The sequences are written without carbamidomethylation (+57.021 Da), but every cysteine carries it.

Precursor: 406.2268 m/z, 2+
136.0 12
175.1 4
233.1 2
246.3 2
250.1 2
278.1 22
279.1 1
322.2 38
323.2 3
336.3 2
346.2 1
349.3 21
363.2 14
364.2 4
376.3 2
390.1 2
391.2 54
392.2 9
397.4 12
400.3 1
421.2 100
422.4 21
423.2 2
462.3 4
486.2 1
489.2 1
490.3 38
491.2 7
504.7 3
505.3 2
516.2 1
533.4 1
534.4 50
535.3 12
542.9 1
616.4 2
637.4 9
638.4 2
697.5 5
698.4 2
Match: GGYLVFR
Probability: 0.99
Modified residues: none; Theoretical neutral mass: 810.4388 Da; Explained intensity: 92%; Bonds covered: 5 of 6; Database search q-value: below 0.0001; Species: Cutibacterium granulosum
Marked peaks: {"y3": 421.2, "b4": 391.2, "y4": 534.4, "y2": 322.2, "b5": 490.3, "b3": 278.1, "y3 M+1": 422.4, "y5^2+": 349.3, "a4": 363.2, "y4 M+1": 535.3, "Imm-Y": 136.0, "precursor-18^2+": 397.4, "b4 M+1": 392.2, "b6": 637.4, "b5 M+1": 491.2, "y5": 697.5, "y1": 175.1, "a5": 462.3, "y5 M+1": 698.4, "b6 M+1": 638.4}

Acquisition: This sample is of Cutibacterium granulosum DSM 20700 origin. Digest: trypsin. Fragment spectra were generated by CID and measured on Orbitrap Fusion Lumos. Fragment m/z values are accurate only to about 0.5.